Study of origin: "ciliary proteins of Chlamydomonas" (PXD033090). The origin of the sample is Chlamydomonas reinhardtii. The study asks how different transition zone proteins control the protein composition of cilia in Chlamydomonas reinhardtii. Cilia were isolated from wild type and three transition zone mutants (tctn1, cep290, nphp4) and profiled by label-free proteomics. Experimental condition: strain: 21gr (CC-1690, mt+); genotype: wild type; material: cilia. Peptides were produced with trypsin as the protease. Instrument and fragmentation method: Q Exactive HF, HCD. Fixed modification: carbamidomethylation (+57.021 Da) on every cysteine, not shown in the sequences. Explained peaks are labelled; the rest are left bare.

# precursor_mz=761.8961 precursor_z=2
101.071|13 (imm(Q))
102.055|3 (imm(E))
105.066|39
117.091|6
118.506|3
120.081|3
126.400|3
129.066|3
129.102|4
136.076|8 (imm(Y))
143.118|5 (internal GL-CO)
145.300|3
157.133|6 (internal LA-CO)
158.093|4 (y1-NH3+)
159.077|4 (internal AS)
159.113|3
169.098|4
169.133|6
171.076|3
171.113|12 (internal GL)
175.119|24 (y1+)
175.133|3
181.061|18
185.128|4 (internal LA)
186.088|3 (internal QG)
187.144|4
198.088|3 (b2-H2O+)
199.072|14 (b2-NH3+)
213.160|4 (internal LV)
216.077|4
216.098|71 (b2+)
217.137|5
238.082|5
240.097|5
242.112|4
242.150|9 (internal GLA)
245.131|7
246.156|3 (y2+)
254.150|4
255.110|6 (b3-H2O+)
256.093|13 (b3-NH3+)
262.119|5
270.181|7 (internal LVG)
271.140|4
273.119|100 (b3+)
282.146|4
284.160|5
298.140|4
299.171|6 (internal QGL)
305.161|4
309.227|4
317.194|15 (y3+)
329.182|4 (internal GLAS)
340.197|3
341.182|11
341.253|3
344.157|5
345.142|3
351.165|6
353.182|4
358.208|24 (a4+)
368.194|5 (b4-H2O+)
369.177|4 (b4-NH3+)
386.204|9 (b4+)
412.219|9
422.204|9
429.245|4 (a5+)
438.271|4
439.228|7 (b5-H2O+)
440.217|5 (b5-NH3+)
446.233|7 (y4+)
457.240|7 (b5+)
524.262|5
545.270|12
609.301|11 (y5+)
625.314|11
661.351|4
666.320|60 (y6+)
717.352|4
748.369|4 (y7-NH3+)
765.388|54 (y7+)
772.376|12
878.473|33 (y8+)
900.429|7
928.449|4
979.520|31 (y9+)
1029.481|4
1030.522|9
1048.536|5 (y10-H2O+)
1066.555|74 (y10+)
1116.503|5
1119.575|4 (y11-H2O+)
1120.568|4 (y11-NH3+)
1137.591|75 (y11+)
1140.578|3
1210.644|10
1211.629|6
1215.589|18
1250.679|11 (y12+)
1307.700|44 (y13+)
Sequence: SQGLASTLVGYEAAR [secure, 99%]
Formula: C65H107N19O23
Monoisotopic mass: 1521.7787 Da
Intensity explained: 71%
Cleavages seen: 13 of 14
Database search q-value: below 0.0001
Source protein: Flagellar associated protein (CHLRE_03g199500v5, A0A2K3DZI2)
Protein's organism: Chlamydomonas reinhardtii
Measured neutral mass: 1521.778 Da
Residues the ladder does not order: S1-Q2